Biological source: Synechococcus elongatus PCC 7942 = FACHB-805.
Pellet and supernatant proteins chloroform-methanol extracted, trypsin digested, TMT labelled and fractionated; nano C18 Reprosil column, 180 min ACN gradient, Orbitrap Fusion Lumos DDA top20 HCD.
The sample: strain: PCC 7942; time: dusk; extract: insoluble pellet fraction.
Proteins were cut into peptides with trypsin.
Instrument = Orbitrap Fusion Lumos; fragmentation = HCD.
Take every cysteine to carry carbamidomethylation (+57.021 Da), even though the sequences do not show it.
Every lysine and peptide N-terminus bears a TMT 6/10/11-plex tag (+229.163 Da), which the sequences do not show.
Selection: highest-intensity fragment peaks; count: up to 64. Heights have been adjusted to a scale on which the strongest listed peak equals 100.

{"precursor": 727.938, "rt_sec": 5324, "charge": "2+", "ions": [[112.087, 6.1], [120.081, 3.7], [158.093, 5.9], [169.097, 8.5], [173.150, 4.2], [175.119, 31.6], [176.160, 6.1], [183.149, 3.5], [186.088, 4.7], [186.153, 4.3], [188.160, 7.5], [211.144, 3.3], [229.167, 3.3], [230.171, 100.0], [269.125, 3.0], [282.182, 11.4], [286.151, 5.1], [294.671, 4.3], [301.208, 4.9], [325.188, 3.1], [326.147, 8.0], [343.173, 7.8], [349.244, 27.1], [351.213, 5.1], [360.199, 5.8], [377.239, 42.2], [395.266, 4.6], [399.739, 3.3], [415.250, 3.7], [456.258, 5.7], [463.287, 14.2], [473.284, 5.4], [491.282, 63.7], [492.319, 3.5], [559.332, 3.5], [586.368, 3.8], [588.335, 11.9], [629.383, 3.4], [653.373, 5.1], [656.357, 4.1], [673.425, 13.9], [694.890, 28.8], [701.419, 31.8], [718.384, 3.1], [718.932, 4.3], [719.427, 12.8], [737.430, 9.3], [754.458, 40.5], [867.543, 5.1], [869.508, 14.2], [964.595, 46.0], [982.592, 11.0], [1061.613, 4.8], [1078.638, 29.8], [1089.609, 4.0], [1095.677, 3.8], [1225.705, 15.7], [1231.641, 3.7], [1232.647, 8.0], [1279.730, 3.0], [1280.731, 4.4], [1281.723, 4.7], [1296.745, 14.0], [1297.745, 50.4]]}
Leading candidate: FNPLPALLGQR - 99%
PTMs: only the fixed ones; Molecular formula: C65[13C]4H112N17[15N]O16; Explained intensity: 74%; Bonds covered: 8 of 10; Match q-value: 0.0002
Assignments: 175.119 y1; 360.199 y3; 473.284 y4; 586.368 y5; 754.458 y7; 867.543 y8; 964.595 y9; 1078.638 y10; 377.239 b1; 491.282 b2; 588.335 b3; 701.419 b4; 869.508 b6; 982.592 b7; 1095.677 b8; 158.093 y1-NH3; 286.151 y2-NH3; 343.173 y3-NH3; 456.258 y4-NH3; 737.430 y7-NH3; 1061.613 y10-NH3; 349.244 a1; 463.287 a2; 673.425 a4; 718.932 parent-H2O++; 719.427 parent-NH3++; 169.097 int. PA; 183.149 int. PL-CO; 186.088 int. GQ; 211.144 int. PL; 282.182 int. LPA; 325.188 int. NPL; 395.266 int. LPAL; 492.319 int. PLPAL; 112.087 Imm-R-NH3; 120.081 Imm-F; 230.171 tag ion